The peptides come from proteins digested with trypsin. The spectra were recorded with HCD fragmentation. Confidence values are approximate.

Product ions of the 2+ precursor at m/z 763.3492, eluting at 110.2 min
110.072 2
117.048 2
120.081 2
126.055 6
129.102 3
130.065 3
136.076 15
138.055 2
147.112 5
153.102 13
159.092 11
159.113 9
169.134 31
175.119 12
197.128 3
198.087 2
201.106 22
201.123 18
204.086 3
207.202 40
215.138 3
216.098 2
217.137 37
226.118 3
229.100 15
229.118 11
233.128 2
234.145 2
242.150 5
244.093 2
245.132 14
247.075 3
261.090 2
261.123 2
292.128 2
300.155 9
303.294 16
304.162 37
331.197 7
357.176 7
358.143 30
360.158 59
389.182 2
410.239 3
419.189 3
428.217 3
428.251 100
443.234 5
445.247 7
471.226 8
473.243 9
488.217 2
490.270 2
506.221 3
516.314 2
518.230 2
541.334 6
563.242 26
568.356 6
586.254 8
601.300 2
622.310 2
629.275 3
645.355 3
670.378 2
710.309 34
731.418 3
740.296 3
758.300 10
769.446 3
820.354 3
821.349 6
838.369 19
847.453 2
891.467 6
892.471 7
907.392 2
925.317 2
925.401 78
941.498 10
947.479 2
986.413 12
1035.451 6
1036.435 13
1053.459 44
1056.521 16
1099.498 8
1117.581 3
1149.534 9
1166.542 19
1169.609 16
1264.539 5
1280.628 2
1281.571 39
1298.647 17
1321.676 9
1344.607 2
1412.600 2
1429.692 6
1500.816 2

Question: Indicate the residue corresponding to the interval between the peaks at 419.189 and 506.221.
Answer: Here the gap is 87.032, a match for serine (S) with its residue mass of 87.032.

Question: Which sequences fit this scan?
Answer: LMDLQSQFGSDER (very high)

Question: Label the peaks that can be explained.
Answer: y1 at 175.119, y2 at 304.162, y3 at 419.189, y4 at 506.221, y5 at 563.242, y6 at 710.309, y7 at 838.369, y8 at 925.401, y9 at 1053.459, y10 at 1166.542, y11 at 1281.571, y12 at 1412.600, b2 at 245.132, b3 at 360.158, b4 at 473.243, b5 at 601.300, y7-H2O at 820.354, y7-NH3 at 821.349, y8-H2O at 907.392, y9-H2O at 1035.451, y9-NH3 at 1036.435, y9-H2O++ at 518.230, y11-NH3 at 1264.539, a2 at 217.137, a4 at 445.247, int QS-H2O at 198.087, int DL-CO at 201.123, int QS at 216.098, int DL at 229.118, int LQ at 242.150, int MD at 247.075, int FGS at 292.128, int DLQ at 357.176, int MDLQ at 488.217, F immonium at 120.081

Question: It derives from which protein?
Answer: Nucleolar protein 8 (Nol8, Q3UHX0), residues 848 to 860.

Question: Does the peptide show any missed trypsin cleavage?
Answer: Missed cleavages: none.